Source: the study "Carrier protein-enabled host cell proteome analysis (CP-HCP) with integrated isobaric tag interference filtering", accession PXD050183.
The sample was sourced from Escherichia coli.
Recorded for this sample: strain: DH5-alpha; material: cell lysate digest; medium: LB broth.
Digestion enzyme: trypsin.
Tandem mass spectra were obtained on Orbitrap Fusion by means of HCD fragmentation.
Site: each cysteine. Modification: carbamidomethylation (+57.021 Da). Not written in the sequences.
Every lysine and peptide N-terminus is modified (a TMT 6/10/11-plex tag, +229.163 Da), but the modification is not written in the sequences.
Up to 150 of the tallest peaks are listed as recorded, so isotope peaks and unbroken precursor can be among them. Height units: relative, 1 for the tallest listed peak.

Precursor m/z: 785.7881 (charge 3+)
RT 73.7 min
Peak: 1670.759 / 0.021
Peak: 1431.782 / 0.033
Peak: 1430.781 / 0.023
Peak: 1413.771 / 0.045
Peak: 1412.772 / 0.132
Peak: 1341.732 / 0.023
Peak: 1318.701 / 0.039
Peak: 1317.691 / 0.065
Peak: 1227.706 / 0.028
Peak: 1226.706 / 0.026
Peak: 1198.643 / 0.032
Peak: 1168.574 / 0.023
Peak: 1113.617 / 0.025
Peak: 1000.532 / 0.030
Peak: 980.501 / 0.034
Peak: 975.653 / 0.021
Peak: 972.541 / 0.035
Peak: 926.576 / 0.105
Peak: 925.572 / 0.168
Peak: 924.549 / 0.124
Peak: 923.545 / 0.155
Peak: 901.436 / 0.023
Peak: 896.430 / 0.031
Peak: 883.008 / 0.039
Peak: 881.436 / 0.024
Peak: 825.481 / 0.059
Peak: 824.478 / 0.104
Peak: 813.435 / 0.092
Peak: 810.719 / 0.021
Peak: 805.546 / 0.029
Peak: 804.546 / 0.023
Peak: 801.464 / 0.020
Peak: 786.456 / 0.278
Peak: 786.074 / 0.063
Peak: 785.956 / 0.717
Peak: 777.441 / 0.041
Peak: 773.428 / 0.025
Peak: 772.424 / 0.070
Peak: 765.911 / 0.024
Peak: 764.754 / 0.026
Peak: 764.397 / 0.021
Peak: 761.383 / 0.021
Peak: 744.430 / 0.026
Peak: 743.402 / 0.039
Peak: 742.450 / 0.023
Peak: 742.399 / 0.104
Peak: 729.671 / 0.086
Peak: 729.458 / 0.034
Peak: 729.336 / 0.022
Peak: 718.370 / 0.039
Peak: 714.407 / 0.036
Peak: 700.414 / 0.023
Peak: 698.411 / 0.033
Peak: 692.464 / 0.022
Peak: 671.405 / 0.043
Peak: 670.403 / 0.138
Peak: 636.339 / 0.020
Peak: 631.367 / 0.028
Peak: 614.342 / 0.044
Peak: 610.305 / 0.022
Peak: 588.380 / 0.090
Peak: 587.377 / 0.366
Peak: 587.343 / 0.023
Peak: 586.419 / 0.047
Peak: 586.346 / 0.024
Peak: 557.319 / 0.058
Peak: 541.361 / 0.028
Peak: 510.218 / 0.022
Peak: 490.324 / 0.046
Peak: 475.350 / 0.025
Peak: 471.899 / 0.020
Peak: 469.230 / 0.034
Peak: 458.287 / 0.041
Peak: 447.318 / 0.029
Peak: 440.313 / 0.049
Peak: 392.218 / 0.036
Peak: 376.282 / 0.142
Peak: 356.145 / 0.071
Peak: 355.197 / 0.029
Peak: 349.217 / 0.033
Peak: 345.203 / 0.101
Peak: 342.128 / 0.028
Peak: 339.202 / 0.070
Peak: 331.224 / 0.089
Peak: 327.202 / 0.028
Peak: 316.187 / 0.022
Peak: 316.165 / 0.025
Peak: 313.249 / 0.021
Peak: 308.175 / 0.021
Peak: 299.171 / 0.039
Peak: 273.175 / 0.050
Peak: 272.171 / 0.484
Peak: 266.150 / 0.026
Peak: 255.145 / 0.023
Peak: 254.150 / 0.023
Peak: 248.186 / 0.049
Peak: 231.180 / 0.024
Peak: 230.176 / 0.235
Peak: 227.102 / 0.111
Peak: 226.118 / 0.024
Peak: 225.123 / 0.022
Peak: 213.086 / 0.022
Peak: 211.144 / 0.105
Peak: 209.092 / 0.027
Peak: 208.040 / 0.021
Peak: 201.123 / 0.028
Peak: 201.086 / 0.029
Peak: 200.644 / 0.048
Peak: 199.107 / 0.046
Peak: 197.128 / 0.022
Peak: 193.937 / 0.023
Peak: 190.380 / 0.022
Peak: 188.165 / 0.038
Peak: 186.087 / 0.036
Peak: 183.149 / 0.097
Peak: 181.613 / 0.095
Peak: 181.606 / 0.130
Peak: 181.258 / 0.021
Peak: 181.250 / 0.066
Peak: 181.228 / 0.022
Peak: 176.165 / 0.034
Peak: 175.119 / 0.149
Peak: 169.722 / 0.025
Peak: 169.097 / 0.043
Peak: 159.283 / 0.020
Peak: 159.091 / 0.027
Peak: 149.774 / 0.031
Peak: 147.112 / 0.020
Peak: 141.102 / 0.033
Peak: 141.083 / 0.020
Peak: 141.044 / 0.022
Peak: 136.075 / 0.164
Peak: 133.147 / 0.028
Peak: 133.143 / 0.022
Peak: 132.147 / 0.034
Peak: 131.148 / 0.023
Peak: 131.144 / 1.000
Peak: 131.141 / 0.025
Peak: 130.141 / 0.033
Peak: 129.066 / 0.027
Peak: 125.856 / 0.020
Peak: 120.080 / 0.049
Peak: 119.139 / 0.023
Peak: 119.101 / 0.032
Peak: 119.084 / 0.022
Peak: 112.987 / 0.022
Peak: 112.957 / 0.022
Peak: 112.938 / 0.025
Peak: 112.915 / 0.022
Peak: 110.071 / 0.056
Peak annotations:
376.282 → y_1
490.324 → y_2
587.377 → y_3
925.572 → y_6
440.313 → b_2
541.361 → b_3
670.403 → b_4
824.478 → b_6
923.545 → b_7
1317.691 → b_11
1430.781 → b_12
698.411 → y_4-17
1412.772 → b_12-18
254.150 → int. PGV
136.075 → imm. Y
130.141 → reporter ion
131.141 → reporter ion
131.144 → reporter ion
131.148 → reporter ion
132.147 → reporter ion isotope
588.380 → y_3 isotope
671.405 → b_4 isotope
825.481 → b_6 isotope
924.549 → b_7 isotope
926.576 → y_6 isotope
1318.701 → b_11 isotope
1413.771 → b_12-18 isotope
1431.782 → b_12 isotope
Best match: PITEPGVYSSGIPLQPNK
Estimated confidence: 99%
Mods: only the fixed ones
Formula: C102[13C]8H177N23[15N]2O31
Calculated mass: 2354.3251 Da
Mass error: +7.4 ppm
Bond coverage: 10 of 17
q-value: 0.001
Protein match: UDP-3-O-(3-hydroxymyristoyl)glucosamine N-acyltransferase (lpxD, P65323)
Precursor neutral mass: 2354.342 Da
Residues the ladder does not order: P1-I2, P5-G6, Y8-G11, P13-Q15